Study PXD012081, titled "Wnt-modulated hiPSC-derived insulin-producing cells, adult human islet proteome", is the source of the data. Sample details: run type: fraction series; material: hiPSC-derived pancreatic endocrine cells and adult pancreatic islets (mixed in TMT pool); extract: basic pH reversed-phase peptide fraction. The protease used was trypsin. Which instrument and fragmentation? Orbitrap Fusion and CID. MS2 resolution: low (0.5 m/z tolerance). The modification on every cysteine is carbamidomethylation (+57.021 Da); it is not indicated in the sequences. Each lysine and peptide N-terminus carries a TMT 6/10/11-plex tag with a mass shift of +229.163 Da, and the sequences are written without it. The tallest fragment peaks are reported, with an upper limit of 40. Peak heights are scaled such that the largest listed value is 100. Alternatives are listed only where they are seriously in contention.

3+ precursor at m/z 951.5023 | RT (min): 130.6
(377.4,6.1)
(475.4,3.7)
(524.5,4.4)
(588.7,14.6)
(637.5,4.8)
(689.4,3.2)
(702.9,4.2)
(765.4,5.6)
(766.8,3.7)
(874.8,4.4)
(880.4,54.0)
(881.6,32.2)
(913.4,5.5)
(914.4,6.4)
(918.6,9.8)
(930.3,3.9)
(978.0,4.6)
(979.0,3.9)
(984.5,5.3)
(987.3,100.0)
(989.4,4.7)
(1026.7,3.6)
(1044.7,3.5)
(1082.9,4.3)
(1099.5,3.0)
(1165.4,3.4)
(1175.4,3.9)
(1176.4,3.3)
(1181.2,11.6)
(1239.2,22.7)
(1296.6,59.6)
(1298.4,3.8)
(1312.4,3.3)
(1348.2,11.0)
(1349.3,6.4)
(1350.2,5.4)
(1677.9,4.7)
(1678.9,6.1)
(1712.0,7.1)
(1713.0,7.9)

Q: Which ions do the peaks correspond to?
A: 524.5 (b2), 588.7 (y8^2), 637.5 (b3), 702.9 (y10^2), 765.4 (b4), 874.8 (y13^2), 880.4 (b5 or b13-H2O^2), 987.3 (y15^2), 1044.7 (y16^2), 1165.4 (y18^2), 1181.2 (b16^2), 1296.6 (b18^2), 1677.9 (b12), 1678.9 (b12 isotope)

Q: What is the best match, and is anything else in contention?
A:
1) FFLQDPQSQELDVQVKDDSR, 99%

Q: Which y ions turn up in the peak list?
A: y8, y10, y13, y15, y16 and y18.